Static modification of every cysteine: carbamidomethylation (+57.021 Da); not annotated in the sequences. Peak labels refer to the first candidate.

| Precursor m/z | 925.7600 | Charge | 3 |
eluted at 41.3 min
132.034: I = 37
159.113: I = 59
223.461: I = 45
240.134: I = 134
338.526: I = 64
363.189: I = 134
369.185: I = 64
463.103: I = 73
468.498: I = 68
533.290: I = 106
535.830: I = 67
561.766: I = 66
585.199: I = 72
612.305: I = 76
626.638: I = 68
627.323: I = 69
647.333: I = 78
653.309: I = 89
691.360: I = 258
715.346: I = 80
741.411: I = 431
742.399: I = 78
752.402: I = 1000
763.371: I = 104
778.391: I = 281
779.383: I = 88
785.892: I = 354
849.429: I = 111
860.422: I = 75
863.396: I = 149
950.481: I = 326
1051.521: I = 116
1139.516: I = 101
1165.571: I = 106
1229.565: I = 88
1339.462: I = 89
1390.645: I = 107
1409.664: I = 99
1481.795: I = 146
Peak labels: [(363.189, "y3 +SEK"), (533.290, "y5 +GL"), (691.360, "y7 +GT"), (778.391, "y8 +S"), (849.429, "y9 +A"), (950.481, "y10 +T"), (1051.521, "y11 +T"), (1165.571, "y12 +N"), (1390.645, "y14-H2O"), (240.134, "b3-H2O")]
First choice: ASVNSETESSFNINENTTASGTGLSEK via the M+1 peak
Confidence in the match: 70%
Other possibilities: ASVNSETESSFN[Deamidated]INENTTASGTGLSEK [5%]; ASVN[Deamidated]SETESSFNINENTTASGTGLSEK [5%]; something unlisted [20%]
Taxon: Homo sapiens; Observed mass: 2774.258 Da (M+1 peak)

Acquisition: Origin (species): Homo sapiens. Digestion was done with trypsin. The experiment used HCD for fragmentation.